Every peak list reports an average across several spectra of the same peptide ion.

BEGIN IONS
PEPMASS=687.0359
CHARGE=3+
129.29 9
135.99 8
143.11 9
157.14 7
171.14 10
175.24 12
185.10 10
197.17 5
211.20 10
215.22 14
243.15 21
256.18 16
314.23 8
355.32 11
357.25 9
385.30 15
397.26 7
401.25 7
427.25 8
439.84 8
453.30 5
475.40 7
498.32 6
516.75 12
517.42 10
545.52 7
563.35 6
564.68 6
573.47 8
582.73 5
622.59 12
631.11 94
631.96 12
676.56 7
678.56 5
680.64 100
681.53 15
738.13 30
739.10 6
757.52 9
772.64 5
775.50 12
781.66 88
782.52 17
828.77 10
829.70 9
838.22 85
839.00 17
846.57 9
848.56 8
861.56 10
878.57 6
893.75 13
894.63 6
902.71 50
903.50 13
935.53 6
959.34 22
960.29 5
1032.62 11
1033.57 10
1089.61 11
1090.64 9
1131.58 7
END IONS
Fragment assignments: y(1) +R 175.24; y(3) +PE 401.25; y(8)^2 475.40; y(9)^3 +L 355.32; y(11)^2 +PT 631.11; y(12)^2 +V 680.64; y(13)^2 +D 738.13; y(15)^2 +LS 838.22; y(16)^2 +E 902.71; y(17)^2 +L 959.34; b(2) +AA 143.11; b(3) +L 256.18; b(4) +E 385.30; b(5) +L 498.32; y(1)-H2O 157.14; y(5)-H2O 676.56; y(7)-NH3 861.56; y(10)-H2O^2 573.47; y(14)-H2O^2 772.64; y(16)-H2O^2 893.75; a(4) 357.25; y(14)^2 or y(6) 781.66
Candidate: AALELSDVPTLAPSHRPER (confidence 0.99)
Modified residues: none | Chemical formula: C89H147N27O29 | Cleavages seen: 11 of 18

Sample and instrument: Organism: Zea mays. Fragmentation mode: HCD. Fragment tolerance: 0.5 m/z.